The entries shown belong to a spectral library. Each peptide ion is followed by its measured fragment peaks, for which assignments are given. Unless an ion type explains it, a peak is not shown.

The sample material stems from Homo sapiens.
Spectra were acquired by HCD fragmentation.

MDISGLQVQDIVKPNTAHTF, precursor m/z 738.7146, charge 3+
110.071,17 immonium H / 200.139,8 int QV-28 / 201.123,27 int IS / 219.079,26 a2 / 228.134,8 int QV
229.117,8 int DI / 240.134,9 int ISG-18 / 242.149,13 int LQ / 247.074,100 b2 / 258.144,21 int ISG
267.133,8 y2 / 299.170,21 int GLQ / 360.157,14 b3 / 386.181,15 y3-18 / 386.203,25 int SGLQ
404.191,17 y3 / 456.243,9 int VQDI / 471.218,9 int QVQD / 521.246,10 int PNTAH / 769.360,18 y7-18
787.371,52 y7 / 915.466,21 y8 / 1014.532,15 y9 / 1127.617,8 y10 / 1242.645,14 y11
1353.679,15 y12-17 / 1370.700,16 y12 / 1469.770,12 y13
Reliability: 0.99

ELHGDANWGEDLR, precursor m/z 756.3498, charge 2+
110.072,73 immonium H / 175.119,21 y1 / 187.072,9 int DA / 195.088,12 int HG / 215.138,18 a2
288.203,100 y2 / 310.113,10 int HGD / 362.181,25 b3-18 / 380.194,38 b3 / 534.230,11 b5-18
589.295,11 y5 / 605.268,9 b6-18 / 626.768,12 y11-17^2 / 635.283,94 y11^2 / 719.303,9 b7-18
747.343,44 prec-18^2 / 775.368,9 y6 / 889.407,13 y7 / 960.449,21 y8 / 1075.466,11 y9
1132.500,68 y10 / 1269.558,4 y11
Reliability: 0.99

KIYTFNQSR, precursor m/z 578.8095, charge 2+
101.108,7 a1 / 120.081,3 immonium F / 136.076,4 immonium Y / 175.119,4 y1 / 214.192,4 a2
224.176,6 b2-18 / 225.160,4 b2-17 / 242.186,9 b2 / 377.256,3 a3 / 387.238,3 b3-18
405.249,3 b3 / 504.252,7 y4 / 569.807,3 prec-18^2 / 570.301,8 prec-17^2 / 651.320,13 y5
752.369,31 y6 / 898.411,5 y7-17 / 915.432,100 y7 / 1028.515,36 y8
Reliability: 0.99